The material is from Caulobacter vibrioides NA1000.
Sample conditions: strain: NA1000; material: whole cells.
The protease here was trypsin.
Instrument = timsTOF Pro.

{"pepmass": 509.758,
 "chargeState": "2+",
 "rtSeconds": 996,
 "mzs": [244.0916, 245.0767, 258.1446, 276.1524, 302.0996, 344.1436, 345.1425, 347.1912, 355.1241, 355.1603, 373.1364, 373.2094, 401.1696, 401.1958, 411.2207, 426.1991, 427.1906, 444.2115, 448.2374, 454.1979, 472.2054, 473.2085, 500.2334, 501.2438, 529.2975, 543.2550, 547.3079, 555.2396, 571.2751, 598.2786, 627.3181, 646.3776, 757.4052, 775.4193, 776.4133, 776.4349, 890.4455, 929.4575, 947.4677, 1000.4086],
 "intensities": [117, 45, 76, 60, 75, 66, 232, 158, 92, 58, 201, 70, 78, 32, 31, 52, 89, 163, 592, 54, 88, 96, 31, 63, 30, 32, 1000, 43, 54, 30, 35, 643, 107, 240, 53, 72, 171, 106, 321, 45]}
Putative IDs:
* AGDEVVTAEK (99%)
Calculated mass: 1017.4979 Da; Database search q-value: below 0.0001; Species: Caulobacter vibrioides; Precursor neutral mass: 1017.501 Da; Residues whose order the peaks leave open: E9-K10
Marked peaks:
y2 276.15
y3 347.19
y4 448.24
y5 547.31
y6 646.38
y7 775.42
y8 890.45
y9 947.47
b3 244.09
b4 373.14
b5 472.21
b6 571.28
y2-H2O 258.14
y5-H2O 529.30
y7-H2O 757.41
y9-H2O 929.46
b4-H2O 355.12
b5-H2O 454.20
a4 345.14
a5 444.21
prec-NH3 2+ 501.24
internal DE 245.08
internal GDE 302.10
internal DEV 344.14
internal GDEV 401.17